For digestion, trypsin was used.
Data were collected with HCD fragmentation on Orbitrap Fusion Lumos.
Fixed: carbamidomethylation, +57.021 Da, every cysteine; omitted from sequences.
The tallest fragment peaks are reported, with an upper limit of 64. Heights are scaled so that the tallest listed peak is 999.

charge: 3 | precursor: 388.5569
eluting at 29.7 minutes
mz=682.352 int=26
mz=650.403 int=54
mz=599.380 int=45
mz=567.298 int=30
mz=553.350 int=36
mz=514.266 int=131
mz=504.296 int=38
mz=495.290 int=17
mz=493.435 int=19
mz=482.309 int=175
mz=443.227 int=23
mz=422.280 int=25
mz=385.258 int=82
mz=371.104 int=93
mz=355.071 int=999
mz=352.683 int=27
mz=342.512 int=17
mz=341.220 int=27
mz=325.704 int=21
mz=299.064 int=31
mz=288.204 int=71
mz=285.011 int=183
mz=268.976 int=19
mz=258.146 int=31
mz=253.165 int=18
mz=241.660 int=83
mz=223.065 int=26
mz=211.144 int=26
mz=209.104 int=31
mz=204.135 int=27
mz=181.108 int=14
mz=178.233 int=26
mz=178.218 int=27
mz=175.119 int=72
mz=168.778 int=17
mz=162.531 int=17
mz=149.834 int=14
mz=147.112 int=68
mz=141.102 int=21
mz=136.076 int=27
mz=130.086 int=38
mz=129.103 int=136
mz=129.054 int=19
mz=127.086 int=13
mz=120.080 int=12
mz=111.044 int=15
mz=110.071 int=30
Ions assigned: 175.119 [y1]; 288.204 [y2]; 385.258 [y3]; 482.309 [y4]; 241.660 [y4++]; 553.350 [y5]; 650.403 [y6]; 325.704 [y6++]; 258.146 [b2]; 443.227 [b4]; 514.266 [b5]; 682.352 [b7]
Assignment: KEGQAPAPPIR
P(correct): 99%
Calculated mass: 1162.6459 Da | Precursor mass error: +2.6 ppm | Neutral mass: 1162.649 Da